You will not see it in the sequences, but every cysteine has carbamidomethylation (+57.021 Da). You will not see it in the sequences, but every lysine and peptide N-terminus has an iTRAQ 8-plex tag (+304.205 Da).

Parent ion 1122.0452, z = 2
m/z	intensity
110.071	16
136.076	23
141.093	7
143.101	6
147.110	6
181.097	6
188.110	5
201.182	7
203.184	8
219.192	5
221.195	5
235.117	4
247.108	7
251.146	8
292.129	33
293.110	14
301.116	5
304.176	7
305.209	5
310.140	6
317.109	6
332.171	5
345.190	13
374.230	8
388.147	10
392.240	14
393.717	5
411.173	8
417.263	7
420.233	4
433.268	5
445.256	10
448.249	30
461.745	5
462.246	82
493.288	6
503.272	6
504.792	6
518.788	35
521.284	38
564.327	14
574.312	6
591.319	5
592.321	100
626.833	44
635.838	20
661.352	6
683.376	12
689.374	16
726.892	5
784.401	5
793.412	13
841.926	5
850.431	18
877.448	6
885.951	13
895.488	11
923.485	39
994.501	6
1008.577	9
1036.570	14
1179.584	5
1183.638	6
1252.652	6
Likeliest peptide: SEAPPHIFSISDNAYQY
Match probability: 0.99
Close rivals: nothing close
Mods: only the fixed ones
Precursor mass error: -4.0 ppm
Share of listed intensity explained: 64%
Cleavages seen: 12 of 16
Peptide ends: one end was not made by the enzyme
Interpreted peaks: 110.071 is H immonium; 136.076 is Y immonium; 235.117 is int PH; 292.129 is y2-H2O; 293.110 is y2-NH3; 301.116 is int DNA; 305.209 is tag ion; 310.140 is y2; 317.109 is int SDN; 332.171 is int PPH; 388.147 is int SDNA; 392.240 is b1; 445.256 is int PPHI; 493.288 is a2; 503.272 is b2-H2O; 521.284 is b2; 564.327 is a3; 574.312 is b3-H2O; 592.321 is b3; 626.833 is b9-H2O^2; 635.838 is b9^2; 683.376 is b10-H2O^2; 689.374 is b4; 726.892 is b11-H2O^2; 784.401 is b12-H2O^2; 793.412 is b12^2; 841.926 is b13-NH3^2; 850.431 is b13^2; 885.951 is b14^2; 895.488 is a6; 923.485 is b6; 1008.577 is a7; 1036.570 is b7; 1183.638 is b8; 1252.652 is b9-H2O

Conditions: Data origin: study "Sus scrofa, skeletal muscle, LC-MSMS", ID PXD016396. The origin of the sample is Sus scrofa domesticus. Recorded for this sample: run type: fraction series; strain: Duroc x Landrace x Large White crossbred; material: longissimus dorsi skeletal muscle; multiplexed diets: control (1.31% lysine), lysine deficiency (0.83% lysine), lysine rescue, pooled reference; fraction: 14. Cleaved with trypsin. Spectra were acquired by HCD fragmentation; the instrument was Orbitrap Fusion.